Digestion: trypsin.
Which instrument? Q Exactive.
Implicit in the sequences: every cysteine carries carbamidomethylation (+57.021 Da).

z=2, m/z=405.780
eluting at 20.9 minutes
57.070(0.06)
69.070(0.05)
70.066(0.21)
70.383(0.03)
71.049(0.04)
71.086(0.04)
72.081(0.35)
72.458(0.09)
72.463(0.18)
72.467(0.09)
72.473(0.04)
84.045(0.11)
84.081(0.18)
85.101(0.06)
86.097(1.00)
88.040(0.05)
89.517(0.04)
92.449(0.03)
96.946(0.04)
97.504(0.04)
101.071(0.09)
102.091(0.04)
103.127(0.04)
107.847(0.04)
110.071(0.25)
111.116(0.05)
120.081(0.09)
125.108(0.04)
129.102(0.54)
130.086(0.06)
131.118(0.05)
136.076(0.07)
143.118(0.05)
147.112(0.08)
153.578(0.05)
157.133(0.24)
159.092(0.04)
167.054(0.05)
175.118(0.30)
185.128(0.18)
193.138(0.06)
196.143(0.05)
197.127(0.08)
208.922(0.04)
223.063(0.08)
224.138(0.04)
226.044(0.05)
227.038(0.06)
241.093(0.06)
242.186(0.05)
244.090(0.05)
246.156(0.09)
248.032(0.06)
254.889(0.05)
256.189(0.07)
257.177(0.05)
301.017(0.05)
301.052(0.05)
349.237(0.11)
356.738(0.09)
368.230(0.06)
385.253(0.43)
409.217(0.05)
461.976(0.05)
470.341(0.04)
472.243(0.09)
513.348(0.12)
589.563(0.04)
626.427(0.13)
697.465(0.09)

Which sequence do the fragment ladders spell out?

The precursor appears at m/z 405.780 with charge 2+; its neutral mass is 809.545 Da.

Series: y; read from: C-terminus; start: water plus a proton (19.018):
y1 175.118: +156.100 = R
y3 385.253: +210.135 = tentatively L/I + P, order unknown
y4 513.348: +128.095 = K
y5 626.427: +113.079 = L/I
y6 697.465: +71.038 = A
Last y ion to MH+: 113.09 = L/I

Sequence with mass gaps: LALK[210.135]R. Leu and Ile weigh the same, so both are written L.

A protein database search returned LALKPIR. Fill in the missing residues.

Gap 210.135 -> PI (210.137)
Whole peptide: calculated 809.549 Da, measured 809.545.

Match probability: 99%
Annotated peaks: 86.097 = Imm-L/I; 385.253 = y3+; 175.118 = y1+; 157.133 = a2+; 70.066 = Imm-P; 84.081 = Imm-K-NH3; 185.128 = b2+; 626.427 = y5+; 513.348 = y4+; 349.237 = y6++; 697.465 = y6+; 368.230 = y3-NH3+; 257.177 = y4++